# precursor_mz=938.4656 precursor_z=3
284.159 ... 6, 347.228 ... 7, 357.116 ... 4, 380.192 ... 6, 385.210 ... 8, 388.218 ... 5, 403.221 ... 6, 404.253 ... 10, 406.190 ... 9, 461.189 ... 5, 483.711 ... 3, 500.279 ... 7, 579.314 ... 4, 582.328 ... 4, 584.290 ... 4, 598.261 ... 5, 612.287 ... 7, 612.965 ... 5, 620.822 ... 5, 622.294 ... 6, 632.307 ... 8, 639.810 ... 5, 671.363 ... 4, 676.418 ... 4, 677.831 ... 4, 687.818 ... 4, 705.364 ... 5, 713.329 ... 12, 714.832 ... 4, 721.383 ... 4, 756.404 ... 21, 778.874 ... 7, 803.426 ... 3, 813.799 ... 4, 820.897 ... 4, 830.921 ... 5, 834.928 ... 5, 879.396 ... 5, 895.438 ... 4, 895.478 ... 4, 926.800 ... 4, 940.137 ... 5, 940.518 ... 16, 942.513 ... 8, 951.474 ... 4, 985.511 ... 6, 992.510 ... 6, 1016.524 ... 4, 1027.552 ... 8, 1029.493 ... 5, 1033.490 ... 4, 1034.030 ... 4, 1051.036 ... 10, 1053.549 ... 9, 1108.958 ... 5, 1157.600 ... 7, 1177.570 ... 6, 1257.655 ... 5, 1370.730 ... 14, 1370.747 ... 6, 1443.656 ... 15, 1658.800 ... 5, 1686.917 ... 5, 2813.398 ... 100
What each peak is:
y_3+ +LSK	347.228
y_4+ +G	404.253
y_7+ +SQH	756.404
y_9+ +AL	940.518
y_10+ +S	1027.552
y_12+ +TE	1257.655
y_13+ +L	1370.730
y_14++ +A	721.383
y_21++	1051.036
b_3+ +PSV	284.159
b_5+ +YH	584.290
b_6+ +E	713.329
b_14+	1443.656
b_15++ +L	778.874
b_20++	1029.493
y_12-NH3++	620.822
b_8-H2O+	879.396
b_9-H2O++	483.711
b_12-H2O++	612.287
int(PSSI)	385.210
Possible identities:
1. PSVYHEPSSIGSMALTESALSQHGLSK [probable]
PTMs: none; Theoretical neutral mass: 2812.3702 Da; Intensity explained: 35%; Protein: Hyccin (HYCC1, Q9BYI3); Organism: Homo sapiens; Precursor neutral mass: 2812.375 Da; Order not shown by the fragments: P1-V3, Y4-H5, P7-M13, T16-E17, A19-L20, S21-H23, L25-K27

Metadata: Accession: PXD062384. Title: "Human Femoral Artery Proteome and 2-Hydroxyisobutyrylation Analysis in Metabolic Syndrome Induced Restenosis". organism=Homo sapiens. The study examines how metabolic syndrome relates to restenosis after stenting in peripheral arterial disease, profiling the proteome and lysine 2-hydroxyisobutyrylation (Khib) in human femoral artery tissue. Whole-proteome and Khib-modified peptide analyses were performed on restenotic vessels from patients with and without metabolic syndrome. Digested with trypsin. What were the spectra measured on? timsTOF Pro. Multiply charged fragments may be listed at their singly charged m/z, since the data were charge-deconvoluted.